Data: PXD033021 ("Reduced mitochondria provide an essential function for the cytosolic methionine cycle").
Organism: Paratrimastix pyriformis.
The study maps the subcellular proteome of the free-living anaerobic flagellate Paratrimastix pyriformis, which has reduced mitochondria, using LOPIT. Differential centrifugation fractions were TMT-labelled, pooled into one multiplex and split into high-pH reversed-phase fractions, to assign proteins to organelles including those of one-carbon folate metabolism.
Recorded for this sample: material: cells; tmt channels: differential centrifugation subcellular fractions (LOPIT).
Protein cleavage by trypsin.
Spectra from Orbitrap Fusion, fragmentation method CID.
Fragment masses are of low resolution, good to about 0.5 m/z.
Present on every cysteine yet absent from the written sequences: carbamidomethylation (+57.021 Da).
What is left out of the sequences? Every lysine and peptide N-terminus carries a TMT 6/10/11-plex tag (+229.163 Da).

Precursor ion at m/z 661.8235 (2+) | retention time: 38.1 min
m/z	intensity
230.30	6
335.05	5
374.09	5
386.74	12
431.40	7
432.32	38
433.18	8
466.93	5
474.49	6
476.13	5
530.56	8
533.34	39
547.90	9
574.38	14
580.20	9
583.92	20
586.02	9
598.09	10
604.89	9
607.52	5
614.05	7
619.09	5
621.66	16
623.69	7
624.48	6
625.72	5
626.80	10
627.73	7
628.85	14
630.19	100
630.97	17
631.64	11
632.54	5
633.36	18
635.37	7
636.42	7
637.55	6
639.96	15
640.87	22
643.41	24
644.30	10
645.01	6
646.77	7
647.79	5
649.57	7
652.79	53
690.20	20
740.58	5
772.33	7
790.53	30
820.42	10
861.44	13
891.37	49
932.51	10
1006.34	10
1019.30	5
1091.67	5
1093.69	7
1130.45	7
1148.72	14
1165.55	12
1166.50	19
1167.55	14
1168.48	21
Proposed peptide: SDAASEAASER
Confidence: 99%
Lower-ranked matches: none found
Share of listed intensity explained: 37% | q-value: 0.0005 | Protein's organism: Paratrimastix pyriformis | Precursor neutral mass: 1321.632 Da | Order not shown by the fragments: S1-D2, S5-E6, S9-E10
Peak annotations:
230.30	6	?
335.05	5	?
374.09	5	?
386.74	12	?
431.40	7	?
432.32	38	b2
433.18	8	b2 M+1
466.93	5	?
474.49	6	?
476.13	5	?
530.56	8	?
533.34	39	y5
547.90	9	?
574.38	14	b4
580.20	9	?
583.92	20	?
586.02	9	?
598.09	10	?
604.89	9	?
607.52	5	?
614.05	7	?
619.09	5	?
621.66	16	?
623.69	7	?
624.48	6	?
625.72	5	?
626.80	10	?
627.73	7	?
628.85	14	?
630.19	100	?
630.97	17	?
631.64	11	?
632.54	5	?
633.36	18	a5
635.37	7	?
636.42	7	?
637.55	6	?
639.96	15	?
640.87	22	?
643.41	24	b5-H2O
644.30	10	b5-H2O M+1
645.01	6	?
646.77	7	?
647.79	5	?
649.57	7	?
652.79	53	p-H2O 2+
690.20	20	?
740.58	5	?
772.33	7	?
790.53	30	b6
820.42	10	y8
861.44	13	b7
891.37	49	y9
932.51	10	b8
1006.34	10	?
1019.30	5	?
1091.67	5	?
1093.69	7	?
1130.45	7	?
1148.72	14	b10
1165.55	12	?
1166.50	19	?
1167.55	14	?
1168.48	21	?